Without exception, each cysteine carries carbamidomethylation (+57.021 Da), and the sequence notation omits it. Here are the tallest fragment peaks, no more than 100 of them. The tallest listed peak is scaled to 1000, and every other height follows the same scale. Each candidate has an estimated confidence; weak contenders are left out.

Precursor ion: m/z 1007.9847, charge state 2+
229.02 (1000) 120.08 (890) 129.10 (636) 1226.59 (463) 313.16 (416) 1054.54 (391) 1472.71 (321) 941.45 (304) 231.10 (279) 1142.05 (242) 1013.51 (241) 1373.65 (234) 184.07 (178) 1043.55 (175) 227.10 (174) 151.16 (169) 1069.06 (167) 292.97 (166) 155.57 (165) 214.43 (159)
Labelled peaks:
* 120.08 = imm. F
* 231.10 = internal TE
* 313.16 = y2
* 941.45 = b8
* 1054.54 = b9
* 1226.59 = b11
* 1373.65 = b12
* 1472.71 = b13
Ranking:
* KAENPQCLLGDFVTEFF (prob. 90%)
Mods: only the fixed ones | Intensity explained: 49% | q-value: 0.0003 | Protein's organism: Homo sapiens | Stretches of unproven order: K1-L8, G10-D11, T14-E15

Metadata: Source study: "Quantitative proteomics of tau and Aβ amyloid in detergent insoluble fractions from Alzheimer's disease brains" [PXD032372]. Source species: Homo sapiens. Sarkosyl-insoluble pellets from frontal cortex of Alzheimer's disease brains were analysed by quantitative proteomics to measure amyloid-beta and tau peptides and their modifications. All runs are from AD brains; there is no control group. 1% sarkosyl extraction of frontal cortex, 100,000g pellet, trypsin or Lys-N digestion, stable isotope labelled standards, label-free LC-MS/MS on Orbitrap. Sample details: material: frontal cortex; clinical group: Alzheimer's disease. Protein cleavage by Lys-N. MS instrument: Orbitrap Eclipse | fragmentation: HCD.